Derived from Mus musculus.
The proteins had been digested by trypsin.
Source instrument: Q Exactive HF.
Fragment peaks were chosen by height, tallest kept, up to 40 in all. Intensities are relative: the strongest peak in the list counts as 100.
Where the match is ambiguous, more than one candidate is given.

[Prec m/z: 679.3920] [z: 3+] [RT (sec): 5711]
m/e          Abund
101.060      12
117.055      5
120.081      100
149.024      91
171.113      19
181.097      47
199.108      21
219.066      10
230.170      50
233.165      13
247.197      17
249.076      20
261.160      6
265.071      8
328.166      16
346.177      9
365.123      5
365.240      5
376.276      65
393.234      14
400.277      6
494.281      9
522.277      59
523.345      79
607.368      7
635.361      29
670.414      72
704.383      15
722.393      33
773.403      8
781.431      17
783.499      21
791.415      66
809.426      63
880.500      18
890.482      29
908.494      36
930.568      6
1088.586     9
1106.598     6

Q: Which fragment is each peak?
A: 120.081 (Imm-F), 171.113 (internal PT-28), 181.097 (internal PT-18), 199.108 (internal PT), 230.170 (cleaved tag), 233.165 (internal FL-28), 261.160 (internal FL), 328.166 (internal PTF-18), 346.177 (internal PTF), 365.240 (a1), 376.276 (y1), 393.234 (b1), 494.281 (a2), 522.277 (b2), 523.345 (y2), 607.368 (a3), 635.361 (b3), 670.414 (y3), 704.383 (b4-18), 722.393 (b4), 781.431 (a5), 783.499 (y4), 791.415 (b5-18), 809.426 (b5), 880.500 (a6), 890.482 (b6-18), 908.494 (b6), 930.568 (y5), 1088.586 (b8-18), 1106.598 (b8)

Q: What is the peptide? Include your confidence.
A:
- [TMT6plex]-YEISSVPTFLFFK[TMT6plex], probability 0.99

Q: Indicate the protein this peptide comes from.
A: Glutaredoxin-3 (Glrx3, Q9CQM9), residues 82 to 94.

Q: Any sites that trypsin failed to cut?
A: Missed cleavages: none.